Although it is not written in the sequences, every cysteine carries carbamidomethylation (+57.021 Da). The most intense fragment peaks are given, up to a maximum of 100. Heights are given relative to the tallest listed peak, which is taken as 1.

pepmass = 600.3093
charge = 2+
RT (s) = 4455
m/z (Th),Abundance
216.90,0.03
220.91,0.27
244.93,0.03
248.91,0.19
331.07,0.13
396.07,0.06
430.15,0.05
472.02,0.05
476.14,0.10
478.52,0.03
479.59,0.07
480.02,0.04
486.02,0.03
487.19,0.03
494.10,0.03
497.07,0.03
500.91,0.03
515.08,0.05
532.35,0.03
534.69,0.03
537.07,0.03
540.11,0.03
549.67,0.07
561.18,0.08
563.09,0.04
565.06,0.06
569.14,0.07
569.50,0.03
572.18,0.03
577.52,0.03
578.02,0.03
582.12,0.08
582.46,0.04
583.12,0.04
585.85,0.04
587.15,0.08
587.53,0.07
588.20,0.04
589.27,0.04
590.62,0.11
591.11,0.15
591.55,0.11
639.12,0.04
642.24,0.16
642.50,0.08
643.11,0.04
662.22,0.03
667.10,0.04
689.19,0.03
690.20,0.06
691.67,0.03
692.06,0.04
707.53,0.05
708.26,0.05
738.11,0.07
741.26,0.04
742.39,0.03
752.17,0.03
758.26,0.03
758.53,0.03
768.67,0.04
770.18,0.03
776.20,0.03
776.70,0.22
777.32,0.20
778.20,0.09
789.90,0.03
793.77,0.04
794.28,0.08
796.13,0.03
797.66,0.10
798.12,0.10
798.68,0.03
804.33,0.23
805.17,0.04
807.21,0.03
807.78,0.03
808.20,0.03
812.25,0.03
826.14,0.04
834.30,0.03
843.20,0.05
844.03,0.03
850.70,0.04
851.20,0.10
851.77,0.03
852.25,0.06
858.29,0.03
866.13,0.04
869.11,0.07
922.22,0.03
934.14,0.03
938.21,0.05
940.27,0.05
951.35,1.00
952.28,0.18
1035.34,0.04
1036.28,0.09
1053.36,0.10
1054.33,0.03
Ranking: {"TFFNEMVAIK": "secure"}
Mods: none; Theoretical neutral mass: 1198.6056 Da; Error: -1.3 ppm; Share of listed intensity explained: 44%; Bond coverage: 8 of 9; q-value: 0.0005; Observed mass: 1198.604 Da; Order not fixed by the main ion series: T1-F2
Fragment assignments:
331.07  y3
430.15  y4
561.18  y5
690.20  y6
804.33  y7
951.35  y8
476.14  y8^2+
248.91  b2
396.07  b3
639.12  b5
770.18  b6
940.27  b8
1053.36  b9
752.17  b6-18
851.20  b7-18
1035.34  b9-18
1036.28  b9-17
220.91  a2
591.11  precursor-18^2+
805.17  y7 isotope
952.28  y8 isotope
1054.33  b9 isotope

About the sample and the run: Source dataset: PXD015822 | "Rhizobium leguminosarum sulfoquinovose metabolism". The sample was sourced from Rhizobium cf. leguminosarum. Sample details: material: whole cell lysate; treatment: sulfoquinovose. For digestion, trypsin was used. Recorded with CID fragmentation (instrument: LTQ Orbitrap Elite). MS2 resolution: low (0.5 m/z tolerance).